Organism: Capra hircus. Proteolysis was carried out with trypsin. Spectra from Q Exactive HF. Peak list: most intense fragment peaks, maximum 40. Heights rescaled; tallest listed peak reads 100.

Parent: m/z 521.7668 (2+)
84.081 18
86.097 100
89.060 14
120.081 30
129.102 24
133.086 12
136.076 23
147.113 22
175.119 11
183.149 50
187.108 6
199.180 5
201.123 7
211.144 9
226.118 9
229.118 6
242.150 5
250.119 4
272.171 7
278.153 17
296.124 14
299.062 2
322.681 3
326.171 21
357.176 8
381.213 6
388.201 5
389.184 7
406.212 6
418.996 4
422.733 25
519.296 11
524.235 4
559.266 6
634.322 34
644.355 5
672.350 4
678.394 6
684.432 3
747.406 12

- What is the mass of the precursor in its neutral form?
  1041.519 Da, where the mass equals 2 times (m/z − 1.00728).

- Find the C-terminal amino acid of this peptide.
  K = lysine.

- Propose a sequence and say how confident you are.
  (-17.03)-QSPIDLQMK
Match probability: 99%

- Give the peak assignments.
  immonium K-NH3 84.081
immonium L/I 86.097
y1-H2O 129.102
y1 147.113
PI-CO internal 183.149
ID-CO internal 201.123
PI internal 211.144
ID internal 229.118
LQ internal 242.150
y2 278.153
b3 296.124
PID internal 326.171
DLQ internal 357.176
y3-H2O 388.201
y3-NH3 389.184
y3 406.212
y7(2+) 422.733
y4 519.296
b5 524.235
y5 634.322
y6 747.406

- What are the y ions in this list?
  y1, y2, y3, y4, y5, y6 and y7.